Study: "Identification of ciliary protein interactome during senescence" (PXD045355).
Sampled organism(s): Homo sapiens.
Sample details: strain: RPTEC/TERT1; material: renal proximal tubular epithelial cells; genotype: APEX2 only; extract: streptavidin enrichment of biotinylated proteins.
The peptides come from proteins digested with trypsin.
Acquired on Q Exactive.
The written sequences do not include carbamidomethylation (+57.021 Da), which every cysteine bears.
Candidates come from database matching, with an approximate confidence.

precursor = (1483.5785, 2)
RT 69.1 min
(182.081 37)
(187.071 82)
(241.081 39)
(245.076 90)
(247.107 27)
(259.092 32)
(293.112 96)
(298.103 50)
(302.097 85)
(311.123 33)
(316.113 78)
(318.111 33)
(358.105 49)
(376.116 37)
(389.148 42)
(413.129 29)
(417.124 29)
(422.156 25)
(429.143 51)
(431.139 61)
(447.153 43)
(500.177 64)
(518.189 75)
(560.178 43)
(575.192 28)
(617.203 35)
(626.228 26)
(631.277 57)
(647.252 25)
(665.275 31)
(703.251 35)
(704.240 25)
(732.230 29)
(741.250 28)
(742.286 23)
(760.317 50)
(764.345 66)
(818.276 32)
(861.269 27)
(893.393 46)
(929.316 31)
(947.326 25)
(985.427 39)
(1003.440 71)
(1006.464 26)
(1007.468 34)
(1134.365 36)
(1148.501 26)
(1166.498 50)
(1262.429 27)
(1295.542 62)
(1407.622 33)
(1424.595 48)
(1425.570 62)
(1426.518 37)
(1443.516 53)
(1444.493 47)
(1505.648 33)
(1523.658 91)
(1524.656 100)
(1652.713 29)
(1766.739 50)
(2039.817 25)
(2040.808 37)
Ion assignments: [(182.081, "y1"), (311.123, "y2"), (626.228, "y5"), (741.250, "y6"), (1443.516, "y14"), (245.076, "b2"), (376.116, "b3"), (447.153, "b4"), (518.189, "b5"), (631.277, "b6"), (760.317, "b7"), (1003.440, "b9"), (1166.498, "b10"), (1295.542, "b11"), (1424.595, "b12"), (1523.658, "b13"), (1766.739, "b16"), (2039.817, "b19"), (293.112, "y2-H2O"), (422.156, "y3-H2O"), (358.105, "b3-H2O"), (429.143, "b4-H2O"), (500.177, "b5-H2O"), (985.427, "b9-H2O"), (1148.501, "b10-H2O"), (1505.648, "b13-H2O"), (187.071, "int AD"), (241.081, "int EE-H2O"), (259.092, "int EE"), (298.103, "int EGE-H2O"), (302.097, "int DGE"), (316.113, "int EGE"), (318.111, "int DMA"), (389.148, "int DMAA"), (417.124, "int DGED"), (431.139, "int GEDE"), (1524.656, "b13 isotope"), (2040.808, "b19 isotope")]
Putative peptide: EDMAALEKDYEEVGADSADGEDEGEEY
Probability: 0.99
Formula: C121H176N28O57S
Theoretical neutral mass: 2965.1455 Da
Precursor error: -1.0 ppm
Intensity explained: 69%
Cleavages seen: 17 of 26
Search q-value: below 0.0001
Precursor neutral mass: 2965.142 Da
Residues the ladder does not order: E1-D2, K8-D9, G14-D16, S17-D19, G20-E21, E23-E25